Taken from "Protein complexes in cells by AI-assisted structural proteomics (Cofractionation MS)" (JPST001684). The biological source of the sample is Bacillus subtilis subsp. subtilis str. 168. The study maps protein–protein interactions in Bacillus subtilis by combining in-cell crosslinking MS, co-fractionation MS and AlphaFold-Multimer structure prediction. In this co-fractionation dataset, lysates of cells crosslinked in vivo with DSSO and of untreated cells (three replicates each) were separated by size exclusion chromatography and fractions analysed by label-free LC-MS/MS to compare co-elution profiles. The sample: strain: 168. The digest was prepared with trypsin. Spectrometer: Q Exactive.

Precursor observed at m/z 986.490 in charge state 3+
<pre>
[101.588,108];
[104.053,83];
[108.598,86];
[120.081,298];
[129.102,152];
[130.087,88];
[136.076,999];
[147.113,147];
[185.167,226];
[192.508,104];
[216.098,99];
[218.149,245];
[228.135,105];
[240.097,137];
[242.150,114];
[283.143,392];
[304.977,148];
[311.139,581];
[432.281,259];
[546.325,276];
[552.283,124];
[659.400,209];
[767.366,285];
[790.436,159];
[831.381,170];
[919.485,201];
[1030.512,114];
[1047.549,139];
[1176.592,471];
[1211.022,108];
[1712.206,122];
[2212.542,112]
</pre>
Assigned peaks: 147.113 (y1 +K), 218.149 (y2 +A), 432.281 (y4 +TI), 546.325 (y5 +N), 659.400 (y6 +I), 790.436 (y7 +M), 919.485 (y8 +E), 1047.549 (y9 +Q), 1176.592 (y10 +E), 311.139 (b2 +YF), 552.283 (b4 +IQ), 767.366 (b6 +SQ), 129.102 (y1-H2O), 130.087 (y1-NH3), 1030.512 (y9-NH3), 283.143 (a2), 216.098 (internal QS), 228.135 (internal LN), 242.150 (internal IQ), 104.053 (immonium M), 120.081 (immonium F), 136.076 (immonium Y)
Possible peptides:
  YFIQSQPVDEYLNALEQEMINTIAK, probability 99%
Mods: none
Chemical formula: C133H205N31O43S
Calculated monoisotopic mass: 2956.4528 Da
Cleavages seen: 12 of 24
Precursor neutral mass: 2956.448 Da